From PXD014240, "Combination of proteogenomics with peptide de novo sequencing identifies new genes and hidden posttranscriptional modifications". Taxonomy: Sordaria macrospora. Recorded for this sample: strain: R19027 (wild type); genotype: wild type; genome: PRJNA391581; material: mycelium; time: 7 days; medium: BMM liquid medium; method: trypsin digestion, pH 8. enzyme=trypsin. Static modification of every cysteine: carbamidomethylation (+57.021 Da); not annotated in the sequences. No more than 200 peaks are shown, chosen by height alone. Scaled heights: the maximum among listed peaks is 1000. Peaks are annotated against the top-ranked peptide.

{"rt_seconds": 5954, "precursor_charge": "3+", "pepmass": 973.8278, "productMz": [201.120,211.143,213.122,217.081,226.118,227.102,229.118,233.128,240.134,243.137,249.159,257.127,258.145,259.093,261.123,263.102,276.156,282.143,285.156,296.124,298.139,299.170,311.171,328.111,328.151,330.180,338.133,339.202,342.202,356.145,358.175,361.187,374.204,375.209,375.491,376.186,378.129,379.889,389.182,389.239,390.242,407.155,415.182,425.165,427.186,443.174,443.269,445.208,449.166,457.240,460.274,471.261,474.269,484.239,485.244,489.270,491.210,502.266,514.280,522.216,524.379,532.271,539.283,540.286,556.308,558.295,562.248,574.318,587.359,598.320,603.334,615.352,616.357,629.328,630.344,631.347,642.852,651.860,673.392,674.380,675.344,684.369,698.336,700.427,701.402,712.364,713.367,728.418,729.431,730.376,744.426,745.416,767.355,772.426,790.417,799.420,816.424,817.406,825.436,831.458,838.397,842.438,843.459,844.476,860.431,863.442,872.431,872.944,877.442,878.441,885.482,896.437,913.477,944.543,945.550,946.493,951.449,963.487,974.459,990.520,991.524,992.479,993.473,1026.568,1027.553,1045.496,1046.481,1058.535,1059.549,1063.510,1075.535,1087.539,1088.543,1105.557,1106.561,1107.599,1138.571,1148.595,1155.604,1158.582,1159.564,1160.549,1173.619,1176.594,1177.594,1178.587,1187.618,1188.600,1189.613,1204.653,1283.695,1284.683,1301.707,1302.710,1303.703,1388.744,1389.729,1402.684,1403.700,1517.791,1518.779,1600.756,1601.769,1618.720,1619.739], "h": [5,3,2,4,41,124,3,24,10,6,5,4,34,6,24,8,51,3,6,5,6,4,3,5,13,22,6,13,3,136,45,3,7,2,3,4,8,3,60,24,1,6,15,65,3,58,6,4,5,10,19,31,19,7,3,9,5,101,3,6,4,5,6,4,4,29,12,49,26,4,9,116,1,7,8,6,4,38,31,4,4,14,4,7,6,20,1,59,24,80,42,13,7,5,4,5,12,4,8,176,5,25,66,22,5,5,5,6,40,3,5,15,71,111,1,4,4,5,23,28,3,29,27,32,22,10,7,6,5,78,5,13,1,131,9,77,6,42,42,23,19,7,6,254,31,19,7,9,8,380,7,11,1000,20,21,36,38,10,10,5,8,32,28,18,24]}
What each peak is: 276.156 is y2 +EK, 389.239 is y3 +I, 460.274 is y4 +A, 574.318 is y5 +N, 673.392 is y6 +V, 744.426 is y7 +A, 831.458 is y8 +S, 944.543 is y9 +L, 1107.599 is y10 +Y, 1204.653 is y11 +P, 1301.707 is y12 +P, 1388.744 is y13 +S, 1517.791 is y14 +E, 872.431 is y16^2 +PE, 211.143 is b2 +IP, 339.202 is b3 +Q, 502.266 is b4 +Y, 615.352 is b5 +L, 843.459 is b7 +LD, 990.520 is b8 +F, 1105.557 is b9 +D, 1176.594 is b10 +A, 1402.684 is b12 +PE, 258.145 is y2-H2O, 556.308 is y5-H2O, 1187.618 is y11-NH3, 1283.695 is y12-H2O, 1284.683 is y12-NH3, 642.852 is y12-NH3^2, 863.442 is y16-H2O^2, 598.320 is b5-NH3, 1087.539 is b9-H2O, 1158.582 is b10-H2O, 1159.564 is b10-NH3, 1600.756 is b14-H2O, 474.269 is a4, 1148.595 is a10, 217.081 is int(ES), 226.118 is int(PQ), 227.102 is int(PE), 229.118 is int(LD), 233.128 is int(PY-CO), 259.093 is int(EE), 261.123 is int(PY), 263.102 is int(DF), 282.143 is int(SPP), 285.156 is int(AVN), 298.139 is int(APE), 299.170 is int(NAI), 338.133 is int(PEE-H2O), 342.202 is int(LLD), 356.145 is int(PEE), 358.175 is int(PPY), 374.204 is int(PYL), 376.186 is int(LDF), 378.129 is int(DFD), 389.182 is int(PQY), 443.174 is int(PEES), 445.208 is int(SPPY), 449.166 is int(DFDA), 471.261 is int(PPYL), 489.270 is int(LLDF), 491.210 is int(LDFD), 558.295 is int(PPYLS), 629.328 is int(PPYLSA), 631.347 is int(PYLSAV), 730.376 is int(PQYLLD), 375.209 is int(PYL)+i, 390.242 is y3+i, 616.357 is b5+i, 945.550 is y9+i, 991.524 is b8+i, 1088.543 is b9-H2O+i, 1106.561 is b9+i, 1177.594 is b10+i, 1178.587 is b10+2i, 1302.710 is y12+i, 1303.703 is y12+2i, 1601.769 is b14-H2O+i
What it could be:
1. IPQYLLDFDAPEESPPYLSAVNAIEK, 95%
Mods: none
Error: +0.9 ppm
Matched intensity: 77%
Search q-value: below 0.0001
Protein: Association with the SNF1 complex (ASC) domain-containing protein (SMACR_02677, A0A8S9A2K6)
Position in protein: 374-399
Measured neutral mass: 2918.462 Da
Stretches of unproven order: I1-P2, L6-D7, P11-E12, E25-K26